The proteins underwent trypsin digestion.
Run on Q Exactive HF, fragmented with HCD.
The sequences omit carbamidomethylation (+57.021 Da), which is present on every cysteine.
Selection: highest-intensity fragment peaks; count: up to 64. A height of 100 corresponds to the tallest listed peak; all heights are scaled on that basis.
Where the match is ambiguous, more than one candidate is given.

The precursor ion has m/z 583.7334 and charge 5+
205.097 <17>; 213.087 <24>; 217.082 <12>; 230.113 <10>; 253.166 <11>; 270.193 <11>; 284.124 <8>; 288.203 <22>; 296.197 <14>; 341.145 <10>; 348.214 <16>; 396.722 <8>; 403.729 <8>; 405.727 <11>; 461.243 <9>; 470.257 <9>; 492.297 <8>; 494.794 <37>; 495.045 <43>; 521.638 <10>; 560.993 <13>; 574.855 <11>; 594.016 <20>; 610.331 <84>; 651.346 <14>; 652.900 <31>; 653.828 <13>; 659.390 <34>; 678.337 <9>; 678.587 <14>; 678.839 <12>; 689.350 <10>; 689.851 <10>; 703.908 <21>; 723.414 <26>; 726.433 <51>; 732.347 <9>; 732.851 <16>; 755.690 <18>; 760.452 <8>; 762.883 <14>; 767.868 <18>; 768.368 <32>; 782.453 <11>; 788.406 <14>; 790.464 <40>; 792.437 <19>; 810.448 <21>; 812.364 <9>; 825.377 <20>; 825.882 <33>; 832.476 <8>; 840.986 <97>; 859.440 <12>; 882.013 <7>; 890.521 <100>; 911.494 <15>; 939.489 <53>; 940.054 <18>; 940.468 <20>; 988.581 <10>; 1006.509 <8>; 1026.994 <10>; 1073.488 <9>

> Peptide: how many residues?
Its length is 25 residues.

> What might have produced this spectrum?
LRPNEISEPVVTQFGVHLIQVLNRR - 0.99

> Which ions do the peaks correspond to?
205.097 internal FG; 217.082 internal SE; 230.113 internal TQ; 253.166 b2-NH3+; 270.193 b2+; 296.197 internal PVV; 341.145 internal PNE; 396.722 b7-H2O++; 405.727 b7++; 461.243 b8-H2O++; 560.993 y14+++; 574.855 y9++; 594.016 y15+++; 610.331 b5+; 652.900 y11++; 659.390 y17+++; 723.414 b6+; 726.433 y12++; 782.453 a7+; 790.464 y13++; 792.437 b7-H2O+; 810.448 b7+; 832.476 y14-NH3++; 840.986 y14++; 882.013 y15-NH3++; 890.521 y15++; 911.494 a8+; 939.489 b8+; 940.054 y16++; 988.581 y17++

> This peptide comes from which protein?
Chaperone SurA (surA, Q0KEA9), residues 420 to 444.